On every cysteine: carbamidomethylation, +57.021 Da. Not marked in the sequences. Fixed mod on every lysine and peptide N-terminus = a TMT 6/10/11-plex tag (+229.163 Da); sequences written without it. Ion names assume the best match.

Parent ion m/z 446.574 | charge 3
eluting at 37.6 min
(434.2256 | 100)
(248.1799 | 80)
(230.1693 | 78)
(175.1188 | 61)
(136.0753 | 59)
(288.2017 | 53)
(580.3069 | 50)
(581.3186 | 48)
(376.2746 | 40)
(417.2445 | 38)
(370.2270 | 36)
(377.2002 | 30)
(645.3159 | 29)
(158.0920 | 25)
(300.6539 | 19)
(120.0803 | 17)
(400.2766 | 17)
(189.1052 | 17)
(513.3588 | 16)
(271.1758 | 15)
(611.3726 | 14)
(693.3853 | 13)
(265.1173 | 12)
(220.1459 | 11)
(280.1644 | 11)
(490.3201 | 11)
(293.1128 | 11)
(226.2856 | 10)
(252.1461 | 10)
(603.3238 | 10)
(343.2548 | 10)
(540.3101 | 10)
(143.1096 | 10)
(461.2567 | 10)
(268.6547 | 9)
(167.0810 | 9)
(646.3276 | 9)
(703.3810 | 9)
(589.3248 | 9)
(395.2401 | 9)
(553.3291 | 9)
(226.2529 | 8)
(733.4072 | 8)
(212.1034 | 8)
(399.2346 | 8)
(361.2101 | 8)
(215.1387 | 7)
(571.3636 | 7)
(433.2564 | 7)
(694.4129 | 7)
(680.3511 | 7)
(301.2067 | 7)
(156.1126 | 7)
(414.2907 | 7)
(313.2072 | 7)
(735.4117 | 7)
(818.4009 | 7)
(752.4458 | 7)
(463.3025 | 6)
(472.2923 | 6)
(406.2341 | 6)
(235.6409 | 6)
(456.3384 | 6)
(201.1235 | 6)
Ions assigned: 136.0753 Y immonium | 158.0920 y1-NH3 | 175.1188 y1 | 212.1034 internal PN | 230.1693 tag ion | 265.1173 internal YE-CO | 271.1758 y2-NH3 | 288.2017 y2 | 293.1128 internal YE | 370.2270 b2-CH4SO | 377.2002 b1 | 399.2346 y3-H2O | 406.2341 a2 | 417.2445 y3 | 434.2256 b2 | 580.3069 y4 | 581.3186 b4-CH4SO | 645.3159 b4 | 693.3853 y5
Likeliest peptide: M[Oxidation]GPNIYELR - almost certain
Modifications: oxidation on M1; Molecular formula: C56[13C]4H97N14[15N]O17S; Intensity explained: 57%; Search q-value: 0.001; Protein's organism: Homo sapiens

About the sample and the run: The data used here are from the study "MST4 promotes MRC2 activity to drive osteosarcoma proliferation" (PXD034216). Taxon: Homo sapiens. The sample: strain: SaOS-2; material: osteosarcoma cells; tmt mix: MST4 overexpression and empty vector control, three replicates each. Proteins were proteolysed with trypsin. Measured on Orbitrap Fusion (HCD).